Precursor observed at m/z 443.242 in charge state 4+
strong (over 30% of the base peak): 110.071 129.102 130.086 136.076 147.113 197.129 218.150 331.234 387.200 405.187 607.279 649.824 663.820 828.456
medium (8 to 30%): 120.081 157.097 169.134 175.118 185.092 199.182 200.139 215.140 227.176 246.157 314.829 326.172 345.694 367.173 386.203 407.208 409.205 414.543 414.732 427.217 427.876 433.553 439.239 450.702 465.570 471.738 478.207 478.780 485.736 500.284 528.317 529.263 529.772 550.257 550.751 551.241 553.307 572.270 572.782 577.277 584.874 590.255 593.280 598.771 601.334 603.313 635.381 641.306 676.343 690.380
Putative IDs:
  [+26.0157]-LGETYKDHENIIIAK (90%)
Modifications: an acetaldehyde adduct on the N-terminus
Share of listed intensity explained: 51%
Cleavages seen: 10 of 14
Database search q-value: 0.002
Source protein: Protein disulfide-isomerase (P4hb, P09103)
Location: 412-426
Residues whose order the peaks leave open: L1-G2, Y5-H8
Interpreted peaks: 129.102 (y(1)-H2O), 607.279 (b(10)²⁺), 218.150 (y(2)), 147.113 (y(1)), 331.234 (y(3)), 405.187 (b(10)³⁺), 136.076 (imm Y), 130.086 (y(1)-NH3), 110.071 (imm H), 663.820 (b(11)²⁺), 197.129 (b(2)), 485.736 (b(8)²⁺), 550.257 (b(9)²⁺), 169.134 (a(2)), 326.172 (b(3)), 200.139 (y(2)-H2O), 427.217 (b(4)), 367.173 (b(9)³⁺), 199.182 (int II-CO), 227.176 (int II), 572.270 (b(5)-H2O), 409.205 (b(4)-H2O)

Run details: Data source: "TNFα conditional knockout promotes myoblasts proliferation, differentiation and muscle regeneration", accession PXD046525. The sample analysed here came from Mus musculus. Recorded for this sample: material: primary myoblasts; genotype: floxed control (Tnf flox); time: 2 days differentiation; extract: cytoplasmic protein fraction. The proteins underwent trypsin digestion. Instrument: Orbitrap Exploris 480, HCD.